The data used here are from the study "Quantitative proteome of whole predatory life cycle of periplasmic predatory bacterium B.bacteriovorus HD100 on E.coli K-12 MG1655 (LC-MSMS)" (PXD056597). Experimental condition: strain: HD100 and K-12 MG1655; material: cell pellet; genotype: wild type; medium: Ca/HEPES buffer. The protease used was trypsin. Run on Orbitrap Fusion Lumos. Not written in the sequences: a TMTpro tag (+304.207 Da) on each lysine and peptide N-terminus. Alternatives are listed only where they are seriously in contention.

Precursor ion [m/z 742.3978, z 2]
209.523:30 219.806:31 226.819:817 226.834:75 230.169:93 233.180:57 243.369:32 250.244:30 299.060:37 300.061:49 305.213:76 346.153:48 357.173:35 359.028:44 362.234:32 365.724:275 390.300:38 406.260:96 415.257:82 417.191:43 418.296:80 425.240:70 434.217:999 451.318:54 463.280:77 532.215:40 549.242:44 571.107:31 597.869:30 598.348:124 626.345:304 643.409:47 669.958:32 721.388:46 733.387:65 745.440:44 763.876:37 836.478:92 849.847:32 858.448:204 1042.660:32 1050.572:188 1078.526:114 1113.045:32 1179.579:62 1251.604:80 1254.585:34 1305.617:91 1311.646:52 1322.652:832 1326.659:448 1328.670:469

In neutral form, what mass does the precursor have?
Result 1482.781 Da; calc: (m/z − 1.00728) × 2.

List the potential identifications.
TGYPLVDAGMR 0.99

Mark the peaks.
434.217 (y4) | 626.345 (b3) | 858.448 (y8) | 1050.572 (b7) | 598.348 (a3) | 1078.526 (y10) | 406.260 (b1) | 836.478 (b5) | 463.280 (b2) | 305.213 (intact tag) | 425.240 (int(PLVD)) | 733.387 (parent-H2O^2+) | 346.153 (y3-NH3) | 549.242 (y5) | 417.191 (y4-NH3) | 532.215 (y5-NH3)

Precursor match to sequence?
From the calculated m/z, 742.3985, an error of -1.0 ppm follows.